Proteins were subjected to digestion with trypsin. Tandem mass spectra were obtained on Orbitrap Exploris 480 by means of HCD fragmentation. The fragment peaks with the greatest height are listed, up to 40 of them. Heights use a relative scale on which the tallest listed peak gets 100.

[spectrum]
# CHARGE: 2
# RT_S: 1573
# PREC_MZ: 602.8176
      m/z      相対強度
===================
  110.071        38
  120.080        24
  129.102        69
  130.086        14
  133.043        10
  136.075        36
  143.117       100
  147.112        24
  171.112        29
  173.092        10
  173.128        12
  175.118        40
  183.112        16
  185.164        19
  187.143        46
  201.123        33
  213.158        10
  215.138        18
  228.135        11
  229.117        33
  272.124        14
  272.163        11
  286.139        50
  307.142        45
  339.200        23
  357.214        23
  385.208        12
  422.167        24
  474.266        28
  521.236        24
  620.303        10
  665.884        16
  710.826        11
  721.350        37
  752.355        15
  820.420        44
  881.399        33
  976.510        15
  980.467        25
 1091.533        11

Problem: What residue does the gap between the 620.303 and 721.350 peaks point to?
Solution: They sit 101.047 apart, and that matches threonine (T) (residue mass 101.048).

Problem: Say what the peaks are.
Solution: y1 +K 147.112, y2 +C[Carbamidomethyl] 307.142, y3 +D 422.167, y4 +V 521.236, y5 +V 620.303, y6 +T 721.350, y7 +V 820.420, y9 +GV 976.510, y10 +D 1091.533, b2 +LD 229.117, b3 +G 286.139, b4 +V 385.208, y1-18 129.102, y1-17 130.086, a2 201.123, a4 357.214, int. DGV 272.124, imm. C(cam) 133.043

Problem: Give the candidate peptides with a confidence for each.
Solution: LDGVVTVVDC[Carbamidomethyl]K 99%

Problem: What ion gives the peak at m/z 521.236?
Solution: m/z 521.236 is y4: the last 4 residues (VDCK), charge 1+.